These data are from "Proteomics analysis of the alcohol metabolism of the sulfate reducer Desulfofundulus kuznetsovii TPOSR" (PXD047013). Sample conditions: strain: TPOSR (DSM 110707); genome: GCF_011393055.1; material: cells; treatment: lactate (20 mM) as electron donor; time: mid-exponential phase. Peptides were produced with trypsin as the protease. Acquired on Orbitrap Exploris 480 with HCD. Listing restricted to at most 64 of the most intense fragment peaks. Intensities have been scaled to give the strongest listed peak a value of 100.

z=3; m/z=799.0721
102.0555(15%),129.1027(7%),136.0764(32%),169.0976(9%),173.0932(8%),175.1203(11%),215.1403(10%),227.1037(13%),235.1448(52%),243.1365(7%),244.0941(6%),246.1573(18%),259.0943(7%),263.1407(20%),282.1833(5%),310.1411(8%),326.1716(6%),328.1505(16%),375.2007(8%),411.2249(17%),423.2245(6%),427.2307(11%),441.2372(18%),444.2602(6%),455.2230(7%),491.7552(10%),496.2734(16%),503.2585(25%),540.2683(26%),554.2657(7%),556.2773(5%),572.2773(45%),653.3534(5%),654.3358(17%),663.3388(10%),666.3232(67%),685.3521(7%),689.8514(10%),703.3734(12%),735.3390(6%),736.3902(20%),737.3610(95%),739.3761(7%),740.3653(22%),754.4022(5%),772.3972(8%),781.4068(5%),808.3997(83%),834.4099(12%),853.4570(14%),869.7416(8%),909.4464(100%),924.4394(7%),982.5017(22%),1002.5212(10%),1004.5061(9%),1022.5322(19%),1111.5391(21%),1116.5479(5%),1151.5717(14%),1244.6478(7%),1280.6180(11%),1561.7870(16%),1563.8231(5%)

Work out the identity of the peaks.
909.4464,y(8)+
737.3610,y(6)+
808.3997,y(7)+
666.3232,y(5)+
235.1448,a(2)+
572.2773,b(5)-H2O+
136.0764,Y immonium
540.2683,int(PALEE)
503.2585,y(4)+
263.1407,b(2)+
1022.5322,y(9)+
441.2372,int(PETL)
246.1573,y(2)+
411.2249,int(PALE)
1561.7870,y(14)+
328.1505,int(PET)
102.0555,E immonium
1151.5717,y(10)+
227.1037,int(PE)
703.3734,b(6)+
834.4099,b(7)+
175.1203,y(1)+
1280.6180,y(11)+
215.1403,int(TL)
169.0976,int(PA)
375.2007,y(3)+
173.0932,int(TA)
310.1411,int(PET-H2O)
772.3972,y(14)-H2O++
259.0943,int(EE)
455.2230,y(8)++
243.1365,int(LE)
685.3521,b(6)-H2O+
326.1716,int(VPE)
781.4068,y(14)++
282.1833,int(PAL)
653.3534,int(PALEEL)

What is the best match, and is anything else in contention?
YVPETLMPALEELTAAYQEAR (prob. 99%)